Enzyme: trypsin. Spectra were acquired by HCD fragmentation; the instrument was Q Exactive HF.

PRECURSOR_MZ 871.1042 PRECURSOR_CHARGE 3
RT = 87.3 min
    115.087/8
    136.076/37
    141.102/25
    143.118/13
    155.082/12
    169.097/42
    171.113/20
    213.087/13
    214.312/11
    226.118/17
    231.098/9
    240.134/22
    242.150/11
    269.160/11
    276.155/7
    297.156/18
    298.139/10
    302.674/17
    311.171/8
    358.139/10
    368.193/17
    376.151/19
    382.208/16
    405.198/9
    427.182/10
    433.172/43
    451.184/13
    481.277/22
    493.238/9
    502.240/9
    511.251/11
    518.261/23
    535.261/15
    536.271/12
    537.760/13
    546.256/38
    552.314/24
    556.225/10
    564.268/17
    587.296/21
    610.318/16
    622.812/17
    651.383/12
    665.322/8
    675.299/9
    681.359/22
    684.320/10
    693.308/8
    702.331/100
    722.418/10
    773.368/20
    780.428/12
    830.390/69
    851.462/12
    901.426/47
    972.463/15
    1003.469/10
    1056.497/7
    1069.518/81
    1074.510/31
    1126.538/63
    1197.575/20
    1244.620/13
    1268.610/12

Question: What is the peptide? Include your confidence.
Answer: ETYGIEPAAAAVAVAAGPAAGAPAEEEK
Reliability: 0.99

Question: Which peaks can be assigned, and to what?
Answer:
276.155 y2
405.198 y3
702.331 y6
773.368 y7
830.390 y8
901.426 y9
972.463 y10
1069.518 y11
535.261 y11++
1126.538 y12
1197.575 y13
1268.610 y14
231.098 b2
451.184 b4
564.268 b5
693.308 b6
1003.469 b10
1074.510 b11
1244.620 b13
684.320 y6-H2O
213.087 b2-H2O
376.151 b3-H2O
433.172 b4-H2O
546.256 b5-H2O
675.299 b6-H2O
1056.497 b11-H2O
536.271 a5
141.102 internal PA-CO
143.118 internal GI-CO
155.082 internal GP
169.097 internal PA
171.113 internal GI
226.118 internal AGP
240.134 internal PAA
242.150 internal AAV
297.156 internal AAGP
298.139 internal EPA
311.171 internal PAAA
368.193 internal PAAGA
382.208 internal PAAAA
427.182 internal PAEE
481.277 internal PAAAAV
556.225 internal PAEEE
136.076 Imm-Y